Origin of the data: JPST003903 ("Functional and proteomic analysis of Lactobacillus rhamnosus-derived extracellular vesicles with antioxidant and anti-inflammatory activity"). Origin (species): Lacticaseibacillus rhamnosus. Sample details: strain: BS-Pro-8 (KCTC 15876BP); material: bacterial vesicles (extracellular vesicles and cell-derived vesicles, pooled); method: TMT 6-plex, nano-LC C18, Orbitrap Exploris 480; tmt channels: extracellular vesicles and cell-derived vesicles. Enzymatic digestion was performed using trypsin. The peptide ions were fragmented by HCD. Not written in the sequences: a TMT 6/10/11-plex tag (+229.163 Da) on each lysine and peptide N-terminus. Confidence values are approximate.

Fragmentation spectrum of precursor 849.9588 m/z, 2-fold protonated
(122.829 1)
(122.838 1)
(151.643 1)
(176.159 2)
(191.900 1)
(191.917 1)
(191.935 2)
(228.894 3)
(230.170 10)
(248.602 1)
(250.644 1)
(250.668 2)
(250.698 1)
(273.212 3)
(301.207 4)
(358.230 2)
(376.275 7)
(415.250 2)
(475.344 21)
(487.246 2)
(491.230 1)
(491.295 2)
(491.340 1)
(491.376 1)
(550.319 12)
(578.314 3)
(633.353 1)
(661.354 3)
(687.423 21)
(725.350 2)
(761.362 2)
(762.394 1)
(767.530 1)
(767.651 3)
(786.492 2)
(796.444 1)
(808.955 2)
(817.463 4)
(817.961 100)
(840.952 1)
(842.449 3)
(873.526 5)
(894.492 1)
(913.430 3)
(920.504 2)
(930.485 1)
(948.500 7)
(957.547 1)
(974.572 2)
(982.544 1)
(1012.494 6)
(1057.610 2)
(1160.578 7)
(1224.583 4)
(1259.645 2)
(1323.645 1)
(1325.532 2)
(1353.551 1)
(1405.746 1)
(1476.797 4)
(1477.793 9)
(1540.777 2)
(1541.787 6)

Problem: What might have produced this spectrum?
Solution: AGGYM[Oxidation]TSVPDVK [firm]

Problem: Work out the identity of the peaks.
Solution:
- whole tag, 230.170
- a1, 273.212
- b1, 301.207
- b2, 358.230
- y1, 376.275
- b3, 415.250
- y2, 475.344
- a4, 550.319
- b4, 578.314
- b5-64, 661.354
- y4, 687.423
- b5, 725.350
- b6-64, 762.394
- y5, 786.492
- precursor-64^2, 817.961
- precursor-18^2, 840.952
- y6, 873.526
- b7, 913.430
- b8-64, 948.500
- y7-17, 957.547
- y7, 974.572
- b8, 1012.494
- y8-64, 1057.610
- b10-64, 1160.578
- b10, 1224.583
- b11-64, 1259.645
- b11, 1323.645

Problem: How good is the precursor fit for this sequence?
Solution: The m/z should be 849.9605 in theory, so the error is -2.0 ppm.

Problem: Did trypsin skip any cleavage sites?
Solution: Missed cleavages: none.

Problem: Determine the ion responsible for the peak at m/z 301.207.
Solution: The ion b1 accounts for m/z 301.207: the first residue (A), charge 1+.